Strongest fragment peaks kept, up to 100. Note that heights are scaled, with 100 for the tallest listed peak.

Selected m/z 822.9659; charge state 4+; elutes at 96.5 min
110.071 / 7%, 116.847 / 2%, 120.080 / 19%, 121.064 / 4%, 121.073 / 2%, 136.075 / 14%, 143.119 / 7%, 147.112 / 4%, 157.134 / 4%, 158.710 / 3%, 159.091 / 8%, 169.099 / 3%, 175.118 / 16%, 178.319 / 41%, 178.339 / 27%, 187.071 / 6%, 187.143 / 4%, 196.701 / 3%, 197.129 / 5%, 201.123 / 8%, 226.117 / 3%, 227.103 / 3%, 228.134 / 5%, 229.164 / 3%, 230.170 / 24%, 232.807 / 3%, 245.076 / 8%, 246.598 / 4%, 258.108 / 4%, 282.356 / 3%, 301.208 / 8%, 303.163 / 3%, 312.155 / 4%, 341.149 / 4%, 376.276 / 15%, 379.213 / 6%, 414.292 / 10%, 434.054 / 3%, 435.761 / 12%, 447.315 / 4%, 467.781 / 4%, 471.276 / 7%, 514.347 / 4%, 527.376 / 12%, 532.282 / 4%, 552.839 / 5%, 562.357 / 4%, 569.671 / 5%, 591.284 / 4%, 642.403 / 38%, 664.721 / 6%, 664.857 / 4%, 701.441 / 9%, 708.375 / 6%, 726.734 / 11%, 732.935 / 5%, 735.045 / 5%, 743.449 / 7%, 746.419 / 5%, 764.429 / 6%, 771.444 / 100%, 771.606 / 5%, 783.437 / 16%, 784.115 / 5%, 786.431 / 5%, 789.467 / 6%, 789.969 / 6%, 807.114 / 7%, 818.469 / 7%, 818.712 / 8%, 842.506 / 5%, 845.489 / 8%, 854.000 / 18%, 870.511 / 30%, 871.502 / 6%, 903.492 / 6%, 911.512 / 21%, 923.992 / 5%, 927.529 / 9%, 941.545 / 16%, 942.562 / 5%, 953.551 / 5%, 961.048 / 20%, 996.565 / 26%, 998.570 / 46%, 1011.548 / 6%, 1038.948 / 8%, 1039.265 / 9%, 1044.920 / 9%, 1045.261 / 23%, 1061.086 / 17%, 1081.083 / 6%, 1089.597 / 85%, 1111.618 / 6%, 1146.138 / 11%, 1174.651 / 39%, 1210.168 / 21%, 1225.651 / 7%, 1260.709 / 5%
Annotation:
mz,ion
175.12,y1+ +R
732.94,y8++
854.00,y10++ +EL
569.67,y10+++
911.51,y11++ +D
961.05,y12++ +V
996.57,y13++ +A
1061.09,y14++ +E
1089.60,y15++ +G
726.73,y15+++
1146.14,y16++ +L
764.43,y16+++
1174.65,y17++ +G
783.44,y17+++
1210.17,y18++ +A
807.11,y18+++
301.21,b1+ +[+229.1629]-A
414.29,b2+ +I
527.38,b3+ +L
642.40,b4+ +D
771.44,b5+ +E
870.51,b6+ +V
941.55,b7+ +A
998.57,b8+ +G
845.49,y10-NH3++
1081.08,y15-NH3++
743.45,a5+
818.47,parent-H2O++++
818.71,parent-NH3++++
187.07,internal-GE
228.13,internal-LN
245.08,internal-DE
258.11,internal-GEA
120.08,imm F
230.17,cleaved tag
Candidate peptides:
1) [+229.1629]-AILDEVAGLGEAVDELNQK[+229.1629]K[+229.1629]EGFR 0.99
Elemental formula: C137[13C]12H245N34[15N]3O45 | Theoretical neutral mass: 3287.8334 Da | Mass error: +0.3 ppm | Share of listed intensity explained: 62% | Cleavages seen: 16 of 23 | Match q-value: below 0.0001 | Organism: Homo sapiens | Neutral mass: 3287.834 Da | Order not shown by the fragments: E15-L16, N17-F23

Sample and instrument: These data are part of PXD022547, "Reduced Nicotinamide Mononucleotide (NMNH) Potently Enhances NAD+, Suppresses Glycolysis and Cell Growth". The analysed material came from Homo sapiens. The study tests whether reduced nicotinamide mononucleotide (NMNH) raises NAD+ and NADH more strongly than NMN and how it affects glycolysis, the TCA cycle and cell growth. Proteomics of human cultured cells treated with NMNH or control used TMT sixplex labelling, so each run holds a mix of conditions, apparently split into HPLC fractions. Sample conditions: material: cultured cells. The proteins had been digested by trypsin. Instrument used: Orbitrap Fusion Lumos. Fragmentation used: HCD.